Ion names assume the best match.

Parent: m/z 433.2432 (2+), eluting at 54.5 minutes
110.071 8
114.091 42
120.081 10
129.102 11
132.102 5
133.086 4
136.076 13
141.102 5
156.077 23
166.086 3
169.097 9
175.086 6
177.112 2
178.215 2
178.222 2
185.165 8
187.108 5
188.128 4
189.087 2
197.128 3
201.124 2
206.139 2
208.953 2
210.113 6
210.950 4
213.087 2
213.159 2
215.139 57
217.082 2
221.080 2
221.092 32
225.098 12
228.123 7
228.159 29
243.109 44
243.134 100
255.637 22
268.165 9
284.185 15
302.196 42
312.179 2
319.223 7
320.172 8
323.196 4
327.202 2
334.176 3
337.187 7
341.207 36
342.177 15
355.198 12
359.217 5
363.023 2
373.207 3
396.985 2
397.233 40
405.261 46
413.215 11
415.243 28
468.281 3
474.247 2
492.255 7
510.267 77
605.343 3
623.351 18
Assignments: 110.071 [imm. H], 141.102 [PA-CO internal], 156.077 [y1], 169.097 [PA internal], 187.108 [VS internal], 215.139 [a2], 225.098 [y2-H2O], 243.109 [y2], 243.134 [b2], 255.637 [y5(2+)], 268.165 [PAV internal], 312.179 [y6(2+)], 342.177 [y3], 355.198 [PAVS internal], 413.215 [y4], 492.255 [y5-H2O], 510.267 [y5], 605.343 [y6-H2O], 623.351 [y6]
ID: LEIPAVSH
How sure: firm, 99%
Share of listed intensity explained: 48%; Bond coverage: 6 of 7; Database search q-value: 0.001; Source protein: Zinc finger and BTB domain-containing protein 7A (ZBTB7A, O95365); Residues: 114-121; Organism: Homo sapiens; Order not shown by the fragments: L1-E2

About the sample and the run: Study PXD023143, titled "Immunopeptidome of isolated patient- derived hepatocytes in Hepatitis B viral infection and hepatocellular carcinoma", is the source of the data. Sample: Homo sapiens. The sample: extract: HLA-I bound peptides (immunoprecipitation). Protease: none. Instrument = Orbitrap Fusion Lumos; fragmentation = HCD.